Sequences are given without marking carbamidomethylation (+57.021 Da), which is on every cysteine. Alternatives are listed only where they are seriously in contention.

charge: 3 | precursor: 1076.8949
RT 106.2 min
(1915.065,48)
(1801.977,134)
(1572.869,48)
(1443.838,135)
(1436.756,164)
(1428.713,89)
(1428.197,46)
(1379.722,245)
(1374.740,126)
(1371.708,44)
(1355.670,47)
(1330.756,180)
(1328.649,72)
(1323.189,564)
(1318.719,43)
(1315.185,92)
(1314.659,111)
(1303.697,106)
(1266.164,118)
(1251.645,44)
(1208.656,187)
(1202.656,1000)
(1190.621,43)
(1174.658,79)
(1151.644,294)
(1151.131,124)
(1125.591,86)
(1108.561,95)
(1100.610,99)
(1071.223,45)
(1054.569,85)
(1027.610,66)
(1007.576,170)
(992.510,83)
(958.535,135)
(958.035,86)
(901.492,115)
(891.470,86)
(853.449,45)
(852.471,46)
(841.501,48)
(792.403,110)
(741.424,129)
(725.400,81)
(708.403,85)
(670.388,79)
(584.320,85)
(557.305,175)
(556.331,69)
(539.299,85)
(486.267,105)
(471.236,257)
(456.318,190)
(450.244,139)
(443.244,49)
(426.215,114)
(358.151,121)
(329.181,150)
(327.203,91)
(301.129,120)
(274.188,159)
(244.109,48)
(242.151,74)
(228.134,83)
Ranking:
1. LGWNINN(deam)DTWVITEQLKPLTVNLDFQR (95%)
PTMs: deamidation on N7
Bond coverage: 17 of 26
Protein: Acid ceramidase (ASAH1, Q13510)
Location: 167-193
Measured neutral mass: 3227.663 Da
Peak assignments: {"450.244": "y3", "792.403": "y6", "891.470": "y7", "992.510": "y8", "1202.656": "y10", "1330.756": "y11", "1443.838": "y12", "1801.977": "y15", "901.492": "y15(2+)", "1915.065": "y16", "958.035": "y16(2+)", "1007.576": "y17(2+)", "1100.610": "y18(2+)", "1151.131": "y19(2+)", "1208.656": "y20(2+)", "1266.164": "y21(2+)", "1323.189": "y22(2+)", "1379.722": "y23(2+)", "1436.756": "y24(2+)", "471.236": "b4", "584.320": "b5", "1314.659": "y22-NH3(2+)", "443.244": "a4", "1071.223": "precursor-NH3(3+)", "228.134": "internal NI", "242.151": "internal QL", "244.109": "internal GW", "301.129": "internal WN", "327.203": "internal VNL", "358.151": "internal GWN", "958.535": "y16(2+) iso1"}

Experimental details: Origin (species): Homo sapiens. The sample: material: lung tissue; clinical group: adjacent non-malignant lung tissue; method: nanoLC-MS/MS, Q Exactive Plus, data-dependent, label-free. The experiment used HCD for fragmentation.